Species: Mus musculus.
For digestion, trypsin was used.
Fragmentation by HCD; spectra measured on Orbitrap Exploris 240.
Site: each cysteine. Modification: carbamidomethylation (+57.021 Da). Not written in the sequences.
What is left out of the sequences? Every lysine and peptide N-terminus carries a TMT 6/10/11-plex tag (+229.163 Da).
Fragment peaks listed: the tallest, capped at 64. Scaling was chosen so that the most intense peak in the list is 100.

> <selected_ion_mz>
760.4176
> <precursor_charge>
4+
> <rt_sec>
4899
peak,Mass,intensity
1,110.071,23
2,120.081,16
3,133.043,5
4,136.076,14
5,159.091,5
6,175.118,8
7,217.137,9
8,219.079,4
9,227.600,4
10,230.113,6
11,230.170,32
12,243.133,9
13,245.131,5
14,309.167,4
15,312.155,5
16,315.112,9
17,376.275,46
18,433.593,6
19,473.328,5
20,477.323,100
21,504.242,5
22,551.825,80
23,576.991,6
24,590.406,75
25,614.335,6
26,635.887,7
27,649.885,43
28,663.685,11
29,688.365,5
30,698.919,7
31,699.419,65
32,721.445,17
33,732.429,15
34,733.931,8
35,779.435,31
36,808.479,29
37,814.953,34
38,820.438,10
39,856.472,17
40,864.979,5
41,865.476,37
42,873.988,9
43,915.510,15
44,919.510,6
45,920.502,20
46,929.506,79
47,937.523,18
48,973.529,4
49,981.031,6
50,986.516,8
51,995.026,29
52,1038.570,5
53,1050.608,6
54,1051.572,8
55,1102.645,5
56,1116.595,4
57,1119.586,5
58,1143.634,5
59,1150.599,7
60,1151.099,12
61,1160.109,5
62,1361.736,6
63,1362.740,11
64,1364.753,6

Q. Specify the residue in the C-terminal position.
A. Lysine [K].

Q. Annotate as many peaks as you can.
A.
m/z 376.275: y1
m/z 477.323: y2
m/z 590.406: y3
m/z 721.445: y4
m/z 808.479: y5
m/z 937.523: y6
m/z 1050.608: y7
m/z 504.242: b2
m/z 688.365: b4
m/z 1102.645: b6
m/z 551.825: b6^2
m/z 649.885: b8^2
m/z 699.419: b9^2
m/z 779.435: b10^2
m/z 814.953: b11^2
m/z 865.476: b12^2
m/z 929.506: b13^2
m/z 995.026: b14^2
m/z 1051.572: b15^2
m/z 919.510: y6-18
m/z 920.502: y6-17
m/z 856.472: b12-18^2
m/z 986.516: b14-17^2
m/z 1150.599: b17-18^2
m/z 1151.099: b17-17^2
m/z 217.137: internal ML-28
m/z 219.079: internal SM
m/z 230.113: internal TQ
m/z 243.133: internal LE
m/z 245.131: internal ML
m/z 133.043: immonium C(cam)
m/z 230.170: intact tag

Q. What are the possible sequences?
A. CNLAGKPVVCATQMLESMITK, confident